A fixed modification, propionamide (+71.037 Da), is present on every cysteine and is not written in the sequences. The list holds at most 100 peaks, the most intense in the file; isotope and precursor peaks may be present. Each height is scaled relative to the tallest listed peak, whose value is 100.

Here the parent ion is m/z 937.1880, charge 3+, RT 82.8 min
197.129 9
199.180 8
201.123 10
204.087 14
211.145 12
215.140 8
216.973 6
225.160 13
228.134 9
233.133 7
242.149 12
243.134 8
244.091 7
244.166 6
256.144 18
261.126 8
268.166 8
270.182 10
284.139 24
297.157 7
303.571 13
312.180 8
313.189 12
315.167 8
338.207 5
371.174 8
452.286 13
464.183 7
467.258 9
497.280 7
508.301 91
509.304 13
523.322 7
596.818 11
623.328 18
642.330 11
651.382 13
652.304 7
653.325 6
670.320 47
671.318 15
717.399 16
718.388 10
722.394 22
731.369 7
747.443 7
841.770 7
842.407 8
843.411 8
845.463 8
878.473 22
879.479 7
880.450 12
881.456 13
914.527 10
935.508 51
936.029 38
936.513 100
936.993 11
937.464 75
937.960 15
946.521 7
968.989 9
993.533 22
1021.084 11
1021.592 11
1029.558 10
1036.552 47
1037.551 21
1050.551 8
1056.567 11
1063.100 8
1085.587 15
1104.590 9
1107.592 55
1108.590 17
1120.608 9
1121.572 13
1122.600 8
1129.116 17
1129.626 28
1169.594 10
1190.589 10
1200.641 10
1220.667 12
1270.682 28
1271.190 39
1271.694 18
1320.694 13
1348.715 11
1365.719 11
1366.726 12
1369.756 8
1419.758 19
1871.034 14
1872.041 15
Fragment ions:
- y2 +HR, 312.180
- y4 +PV, 508.301
- y5 +D, 623.328
- y6 +V, 722.394
- y8 +GV, 878.473
- y9 +G, 935.508
- y11 +AT, 1107.592
- y12 +L, 1220.667
- y13 +Q, 1348.715
- y14 +A, 1419.758
- y18, 1871.034
- y20++ +GL, 1021.084
- y21++ +E, 1085.587
- y22++ +S, 1129.116
- y24++ +PW, 1270.682
- b3 +GLV, 270.182
- b10, 1036.552
- y22-NH3++, 1120.608
- int VP, 197.129
- int LP, 211.145
- int LQ, 242.149
- int PW-CO, 256.144
- int GLP, 268.166
- int PW, 284.139
- int LQA, 313.189
- int TGGV, 315.167
- int PWS, 371.174
- int PLLQ, 452.286
- int PLLQA, 523.322
- int PLLQAQ, 651.382
- int PWSEGL, 670.320
- y4 iso1, 509.304
- int PWSEGL iso1, 671.318
- y8 iso1, 879.479
- y20++ iso1, 1021.592
- b10 iso1, 1037.551
- y11 iso1, 1108.590
- y22++ iso1, 1129.626
- y24++ iso1, 1271.190
- y24++ iso2, 1271.694
- y18 iso1, 1872.041
Sequence: GLVPWSEGLPLLQAQLATGGVVDPVHR
Confidence: 0.99
Alternative assignments: none in contention
Modifications: none
Molecular formula: C128H205N35O36
Share of listed intensity explained: 54%
From protein: Epiplakin 1 (EPPK1, A0A3Q1LMV9)
Taxon: Bos taurus
Order taken from the database: G1-V3, P4-W5, G8-L9, L11-Q13, A17-T18, G20-V21, P24-V25, H26-R27

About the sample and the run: The sample comes from Bos taurus. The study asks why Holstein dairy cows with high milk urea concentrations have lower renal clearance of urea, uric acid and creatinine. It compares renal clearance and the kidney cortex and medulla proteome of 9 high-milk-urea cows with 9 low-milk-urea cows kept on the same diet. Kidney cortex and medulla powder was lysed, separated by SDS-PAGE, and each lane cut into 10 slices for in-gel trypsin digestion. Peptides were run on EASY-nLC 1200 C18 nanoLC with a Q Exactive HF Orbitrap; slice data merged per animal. Sample details: strain: German Holstein; material: kidney cortex and medulla; medium: total mixed ration, 15% crude protein. Proteins were proteolysed with trypsin. Instrument for these spectra: Q Exactive HF.